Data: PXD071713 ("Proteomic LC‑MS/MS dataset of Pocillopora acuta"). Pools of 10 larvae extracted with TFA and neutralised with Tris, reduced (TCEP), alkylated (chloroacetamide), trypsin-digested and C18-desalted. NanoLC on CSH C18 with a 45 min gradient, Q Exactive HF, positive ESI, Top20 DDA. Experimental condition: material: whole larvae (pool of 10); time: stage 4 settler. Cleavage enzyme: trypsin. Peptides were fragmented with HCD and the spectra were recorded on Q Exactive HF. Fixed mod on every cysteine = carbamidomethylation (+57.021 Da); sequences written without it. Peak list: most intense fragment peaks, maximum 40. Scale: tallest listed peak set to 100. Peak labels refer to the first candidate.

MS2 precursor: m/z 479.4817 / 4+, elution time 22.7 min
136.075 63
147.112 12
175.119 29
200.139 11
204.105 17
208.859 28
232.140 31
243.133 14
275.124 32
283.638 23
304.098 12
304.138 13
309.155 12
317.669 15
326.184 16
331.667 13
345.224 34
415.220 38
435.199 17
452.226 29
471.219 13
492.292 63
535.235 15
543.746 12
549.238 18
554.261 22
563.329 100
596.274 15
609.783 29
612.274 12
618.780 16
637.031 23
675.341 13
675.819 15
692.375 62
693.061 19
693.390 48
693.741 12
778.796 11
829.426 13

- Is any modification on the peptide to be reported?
  No.

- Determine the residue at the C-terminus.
  Residue: arginine (R).

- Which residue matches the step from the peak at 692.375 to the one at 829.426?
  Taking the difference yields 137.051, in agreement with histidine (H), residue mass 137.059.

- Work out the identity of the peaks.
  175.119 is y1 +R | 232.140 is y2 +G | 345.224 is y3 +L | 492.292 is y4 +F | 563.329 is y5 +A | 692.375 is y6 +E | 829.426 is y7 +H | 415.220 is y7^2+ | 554.261 is y9^2+ +YD | 618.780 is y10^2+ +E | 596.274 is y15^3+ | 452.226 is b4 | 283.638 is b5^2+ +N | 543.746 is b9^2+ | 612.274 is b10^2+ +H | 609.783 is y10-H2O^2+ | 435.199 is b4-NH3 | 549.238 is b5-NH3 | 275.124 is b5-NH3^2+ | 331.667 is b6-NH3^2+ | 535.235 is b9-NH3^2+ | 243.133 is int LE | 136.075 is immonium Y

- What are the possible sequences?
  KGEHNLEYDHEAFLGR (very high)

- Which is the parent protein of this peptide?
  EF-hand domain-containing protein (pdam_00000854, A0A3M6TVG3, Pocillopora damicornis), residues 41 to 56.

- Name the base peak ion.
  m/z 563.329: y5, the last 5 residues (AFLGR), charge 1+.